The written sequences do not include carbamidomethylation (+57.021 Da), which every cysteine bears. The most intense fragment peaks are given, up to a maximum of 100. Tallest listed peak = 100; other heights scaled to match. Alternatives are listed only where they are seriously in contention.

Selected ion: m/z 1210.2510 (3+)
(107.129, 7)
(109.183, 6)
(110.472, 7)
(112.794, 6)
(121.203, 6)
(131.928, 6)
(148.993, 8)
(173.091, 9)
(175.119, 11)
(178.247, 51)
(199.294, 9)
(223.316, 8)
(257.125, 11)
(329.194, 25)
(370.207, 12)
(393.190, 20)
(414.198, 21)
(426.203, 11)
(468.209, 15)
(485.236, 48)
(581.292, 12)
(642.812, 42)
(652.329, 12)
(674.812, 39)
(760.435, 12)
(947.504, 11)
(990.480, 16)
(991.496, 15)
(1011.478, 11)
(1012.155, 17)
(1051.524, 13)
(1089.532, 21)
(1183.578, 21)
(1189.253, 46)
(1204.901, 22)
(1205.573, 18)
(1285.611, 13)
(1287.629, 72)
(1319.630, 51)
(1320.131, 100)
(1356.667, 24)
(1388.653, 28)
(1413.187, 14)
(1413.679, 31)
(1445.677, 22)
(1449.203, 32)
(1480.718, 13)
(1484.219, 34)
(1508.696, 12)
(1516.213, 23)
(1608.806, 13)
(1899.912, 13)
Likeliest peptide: DIANAIAANHPEAYLMMLLIDERPEEVTDM[+15.9949]AR
Match confidence: 90%
Next best: -
Theoretical neutral mass: 3627.7371 Da
Precursor error: -1.6 ppm
Share of listed intensity explained: 52%
Cleavages seen: 8 of 31
Protein's organism: Prevotella intermedia
Observed mass: 3627.731 Da
Order not shown by the fragments: D1-N4, A7-H10, P11-Y14, L15-D21, E22-D29, M30-A31
Labelled peaks:
  175.119 y1
  393.190 y3
  674.812 y11++
  1089.532 y18++
  1319.630 y22++
  1516.213 y26++
  414.198 b4
  485.236 b5
  991.496 b10
  329.194 y3-CH4SO
  642.812 y11-CH4SO++
  1287.629 y22-CH4SO++
  1484.219 y26-CH4SO++
  468.209 b5-NH3
  581.292 b6-NH3
  652.329 b7-NH3
  257.125 int. ANA
  370.207 int. IANA
  1320.131 y22++ iso1

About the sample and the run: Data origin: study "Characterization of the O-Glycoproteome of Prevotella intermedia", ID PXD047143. Sample species: Prevotella intermedia ATCC 25611 = DSM 20706. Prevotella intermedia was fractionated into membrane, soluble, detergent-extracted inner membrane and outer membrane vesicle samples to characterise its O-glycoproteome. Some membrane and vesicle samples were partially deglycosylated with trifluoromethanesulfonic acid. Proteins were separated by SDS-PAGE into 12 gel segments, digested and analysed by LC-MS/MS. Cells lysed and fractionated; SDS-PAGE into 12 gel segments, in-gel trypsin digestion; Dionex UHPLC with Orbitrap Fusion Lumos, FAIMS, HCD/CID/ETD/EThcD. Sample details: strain: ATCC 25611. The peptides come from proteins digested with trypsin. Instrument for these spectra: Orbitrap Fusion Lumos.